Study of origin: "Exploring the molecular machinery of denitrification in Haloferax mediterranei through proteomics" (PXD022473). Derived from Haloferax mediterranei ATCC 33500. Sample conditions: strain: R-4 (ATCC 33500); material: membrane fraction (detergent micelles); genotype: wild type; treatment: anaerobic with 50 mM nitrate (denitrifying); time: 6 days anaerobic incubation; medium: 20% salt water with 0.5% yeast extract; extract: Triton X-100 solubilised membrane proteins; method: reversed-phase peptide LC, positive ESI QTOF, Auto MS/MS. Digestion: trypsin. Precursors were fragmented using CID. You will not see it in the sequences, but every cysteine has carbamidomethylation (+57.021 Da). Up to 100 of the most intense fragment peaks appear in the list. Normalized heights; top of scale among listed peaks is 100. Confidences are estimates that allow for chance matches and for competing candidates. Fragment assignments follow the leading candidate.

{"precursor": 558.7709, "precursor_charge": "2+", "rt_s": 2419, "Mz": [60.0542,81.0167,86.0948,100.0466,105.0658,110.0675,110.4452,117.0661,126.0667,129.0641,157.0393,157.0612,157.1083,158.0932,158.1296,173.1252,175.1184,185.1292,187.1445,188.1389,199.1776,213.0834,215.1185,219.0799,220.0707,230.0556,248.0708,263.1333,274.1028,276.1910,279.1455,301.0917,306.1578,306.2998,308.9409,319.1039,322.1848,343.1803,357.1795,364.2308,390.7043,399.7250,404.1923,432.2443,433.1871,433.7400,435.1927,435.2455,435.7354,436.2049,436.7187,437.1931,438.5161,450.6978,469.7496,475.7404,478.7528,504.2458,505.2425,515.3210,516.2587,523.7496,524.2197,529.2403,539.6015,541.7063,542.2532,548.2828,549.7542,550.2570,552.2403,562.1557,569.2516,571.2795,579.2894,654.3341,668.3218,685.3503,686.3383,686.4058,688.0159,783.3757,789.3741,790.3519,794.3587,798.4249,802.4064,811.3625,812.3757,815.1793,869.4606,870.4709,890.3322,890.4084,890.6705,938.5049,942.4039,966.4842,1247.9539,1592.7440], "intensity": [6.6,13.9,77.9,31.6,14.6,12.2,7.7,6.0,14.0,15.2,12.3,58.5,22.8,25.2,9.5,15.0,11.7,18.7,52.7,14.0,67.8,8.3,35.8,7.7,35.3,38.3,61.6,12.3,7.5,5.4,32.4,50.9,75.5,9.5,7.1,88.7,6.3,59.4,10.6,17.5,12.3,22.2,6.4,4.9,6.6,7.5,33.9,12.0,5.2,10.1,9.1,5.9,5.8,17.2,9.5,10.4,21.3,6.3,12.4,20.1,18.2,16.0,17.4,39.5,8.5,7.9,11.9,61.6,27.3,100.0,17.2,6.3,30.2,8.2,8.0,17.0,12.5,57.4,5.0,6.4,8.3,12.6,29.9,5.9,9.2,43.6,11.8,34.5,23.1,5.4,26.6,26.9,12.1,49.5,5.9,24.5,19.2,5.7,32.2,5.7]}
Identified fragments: 175.1184 = y1 +R, 306.1578 = y2 +M, 548.2828 = y4 +LE, 685.3503 = y5 +H, 343.1803 = y5^2, 798.4249 = y6 +L, 399.7250 = y6^2, 869.4606 = y7 +A, 478.7528 = y8^2 +S, 248.0708 = b2 +CS, 319.1039 = b3 +A, 569.2516 = b5 +LH, 811.3625 = b7 +LE, 942.4039 = b8 +M, 157.1083 = y1-H2O, 158.0932 = y1-NH3, 668.3218 = y5-NH3, 938.5049 = y8-H2O, 469.7496 = y8-H2O^2, 230.0556 = b2-H2O, 301.0917 = b3-H2O, 220.0707 = a2, 783.3757 = a7, 549.7542 = precursor-H2O^2, 550.2570 = precursor-NH3^2, 185.1292 = int(AL), 322.1848 = int(ALH), 364.2308 = int(LHL), 86.0948 = imm L/I, 870.4709 = y7+i
Leading candidate: CSALHLEMR
Confidence in the match: firm
Modifications: only the fixed ones; Formula: C45H77N15O14S2; Theoretical neutral mass: 1115.5216 Da; Precursor mass error: +5.1 ppm; Matched intensity: 51%; Cleavages seen: 7 of 8; Protein match: Nitrous-oxide reductase (nosZ, I3R9L6); Residues: 653-661; Neutral mass: 1115.527 Da; Specificity: one end was not made by the enzyme